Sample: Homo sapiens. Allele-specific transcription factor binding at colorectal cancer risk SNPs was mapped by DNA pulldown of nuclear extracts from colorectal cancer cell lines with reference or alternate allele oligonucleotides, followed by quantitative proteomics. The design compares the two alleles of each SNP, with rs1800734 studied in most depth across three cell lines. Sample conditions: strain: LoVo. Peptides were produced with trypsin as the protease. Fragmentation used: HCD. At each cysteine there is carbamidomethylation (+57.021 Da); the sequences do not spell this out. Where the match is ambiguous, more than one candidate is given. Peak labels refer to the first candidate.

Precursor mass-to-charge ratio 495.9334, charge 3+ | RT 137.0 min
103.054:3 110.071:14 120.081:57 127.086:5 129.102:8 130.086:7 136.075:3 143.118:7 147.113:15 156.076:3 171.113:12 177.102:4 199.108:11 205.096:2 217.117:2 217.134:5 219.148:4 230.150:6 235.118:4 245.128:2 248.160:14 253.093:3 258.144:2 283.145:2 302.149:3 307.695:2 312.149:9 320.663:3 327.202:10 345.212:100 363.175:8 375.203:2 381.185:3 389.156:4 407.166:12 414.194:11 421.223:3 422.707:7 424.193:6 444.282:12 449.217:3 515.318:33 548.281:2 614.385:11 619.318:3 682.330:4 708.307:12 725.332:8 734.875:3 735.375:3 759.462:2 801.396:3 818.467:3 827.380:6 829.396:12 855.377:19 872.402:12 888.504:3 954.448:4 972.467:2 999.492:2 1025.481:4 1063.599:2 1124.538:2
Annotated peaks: 147.113 [y1] | 248.160 [y2] | 345.212 [y3] | 444.282 [y4] | 515.318 [y5] | 614.385 [y6] | 307.695 [y6++] | 818.467 [y8] | 424.193 [b3] | 725.332 [b6] | 363.175 [b6++] | 872.402 [b7] | 129.102 [y1-H2O] | 130.086 [y1-NH3] | 230.150 [y2-H2O] | 327.202 [y3-H2O] | 407.166 [b3-NH3] | 708.307 [b6-NH3] | 855.377 [b7-NH3] | 954.448 [b8-NH3] | 1025.481 [b9-NH3] | 143.118 [int VA-CO] | 171.113 [int VA] | 177.102 [int FG-CO] | 199.108 [int PT] | 205.096 [int FG] | 217.134 [int PF-CO] | 235.118 [int HP] | 245.128 [int PF] | 253.093 [int DH] | 302.149 [int PFG] | 375.203 [int GFVA] | 449.217 [int PFGF] | 548.281 [int PFGFV] | 110.071 [imm(H)] | 120.081 [imm(F)]
Candidates, best first:
#1 (+43.01)-KDHPFGFVAVPTK | 0.99
Modified residues: carbamylation on the N-terminus; Chemical formula: C70H104N18O18; Calculated mass: 1484.7776 Da; Bonds covered: 9 of 12; Source protein: SUMO-conjugating enzyme UBC9 (UBE2I, P63279); Protein positions: 18-30; Protein's organism: Homo sapiens; Measured neutral mass: 1484.778 Da; Residues whose order the peaks leave open: K1-H3, P4-F5